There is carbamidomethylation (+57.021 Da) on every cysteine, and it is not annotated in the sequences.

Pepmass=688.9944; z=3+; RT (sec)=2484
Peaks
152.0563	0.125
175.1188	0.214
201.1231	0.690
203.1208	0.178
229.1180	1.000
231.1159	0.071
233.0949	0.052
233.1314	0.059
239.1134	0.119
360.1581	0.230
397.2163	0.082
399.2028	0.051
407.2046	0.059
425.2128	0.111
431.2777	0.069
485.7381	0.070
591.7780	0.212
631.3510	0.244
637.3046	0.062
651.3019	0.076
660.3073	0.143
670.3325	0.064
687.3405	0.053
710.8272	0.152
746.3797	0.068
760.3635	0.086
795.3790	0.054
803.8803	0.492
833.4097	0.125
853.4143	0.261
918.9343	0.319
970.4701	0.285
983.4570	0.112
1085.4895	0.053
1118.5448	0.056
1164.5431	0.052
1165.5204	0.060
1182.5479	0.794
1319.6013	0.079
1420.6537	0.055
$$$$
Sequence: VEMVSVTHPDHSDAEQKR (confidence 99%)
Mods: none
Precursor error: -3.9 ppm
Protein: Serine--tRNA ligase (serS, Q5LR07)
Residues: 284-301
Organism: Ruegeria pomeroyi
Residues whose order the peaks leave open: A14-K17
Assigned peaks: 175.1188 y1 | 631.3510 y5 | 833.4097 y7 | 970.4701 y8 | 485.7381 y8++ | 1085.4895 y9 | 1182.5479 y10 | 591.7780 y10++ | 1420.6537 y12 | 710.8272 y12++ | 760.3635 y13++ | 803.8803 y14++ | 853.4143 y15++ | 918.9343 y16++ | 983.4570 y17++ | 229.1180 b2 | 360.1581 b3 | 746.3797 b7 | 1319.6013 b12 | 660.3073 b12++ | 1164.5431 y10-H2O | 1165.5204 y10-NH3 | 651.3019 b12-H2O++ | 201.1231 a2 | 203.1208 int(MV-CO) | 231.1159 int(MV) | 239.1134 int(TH) | 425.2128 int(SVTH)

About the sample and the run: The study's record names Alteromonas macleodii and Ruegeria pomeroyi DSS-3. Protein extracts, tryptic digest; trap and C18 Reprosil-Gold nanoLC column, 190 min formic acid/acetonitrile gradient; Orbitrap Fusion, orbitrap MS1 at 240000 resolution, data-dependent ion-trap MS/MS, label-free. Conditions of this sample: strain: DSS-3; material: cells; medium: glucose + acetate. The digesting enzyme was trypsin. Note that the instrument was Orbitrap Fusion.